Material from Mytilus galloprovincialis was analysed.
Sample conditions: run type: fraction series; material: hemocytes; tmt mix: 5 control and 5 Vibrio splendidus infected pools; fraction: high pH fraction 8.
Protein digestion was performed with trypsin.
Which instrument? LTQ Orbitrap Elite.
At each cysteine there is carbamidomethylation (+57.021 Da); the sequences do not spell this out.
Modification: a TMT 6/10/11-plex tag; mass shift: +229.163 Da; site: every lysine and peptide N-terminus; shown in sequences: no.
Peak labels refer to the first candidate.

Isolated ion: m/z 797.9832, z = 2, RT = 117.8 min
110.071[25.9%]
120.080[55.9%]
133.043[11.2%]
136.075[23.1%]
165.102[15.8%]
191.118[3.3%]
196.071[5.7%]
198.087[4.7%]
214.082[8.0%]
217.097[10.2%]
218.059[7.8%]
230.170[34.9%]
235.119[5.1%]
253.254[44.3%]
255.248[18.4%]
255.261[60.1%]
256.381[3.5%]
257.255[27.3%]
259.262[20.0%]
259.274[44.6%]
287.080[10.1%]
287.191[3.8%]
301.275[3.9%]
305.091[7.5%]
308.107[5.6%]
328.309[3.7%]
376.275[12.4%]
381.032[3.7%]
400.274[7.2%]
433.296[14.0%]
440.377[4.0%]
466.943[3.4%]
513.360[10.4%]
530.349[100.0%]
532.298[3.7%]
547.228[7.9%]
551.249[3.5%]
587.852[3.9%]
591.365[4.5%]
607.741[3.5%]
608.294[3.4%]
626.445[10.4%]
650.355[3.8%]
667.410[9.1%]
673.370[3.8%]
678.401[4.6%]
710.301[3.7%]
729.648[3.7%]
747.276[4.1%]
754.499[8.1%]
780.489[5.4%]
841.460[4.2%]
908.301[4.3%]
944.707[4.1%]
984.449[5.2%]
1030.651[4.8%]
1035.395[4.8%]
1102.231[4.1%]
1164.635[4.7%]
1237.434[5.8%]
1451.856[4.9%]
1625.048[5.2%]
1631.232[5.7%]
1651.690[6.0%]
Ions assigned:
m/z 376.275: y1 +K
m/z 591.365: y3 +TN
m/z 678.401: y4 +S
m/z 841.460: y5 +Y
m/z 287.191: b1 +G
m/z 400.274: b2 +I
m/z 513.360: b3 +L
m/z 626.445: b4 +L
m/z 754.499: b5 +Q
m/z 136.075: Imm-Y
m/z 230.170: intact tag
Suggested sequence: GILLQYSTNK 90%
Modifications: only the fixed ones
Chemical formula: C67[13C]8H125N15[15N]2O20
Theoretical neutral mass: 1593.9496 Da
Matched intensity: 16%
Cleavages seen: 8 of 9
Source protein: Reelin (MGAL_10B036590, A0A8B6HAQ7)
Position in protein: 3135-3144
Species: Mytilus galloprovincialis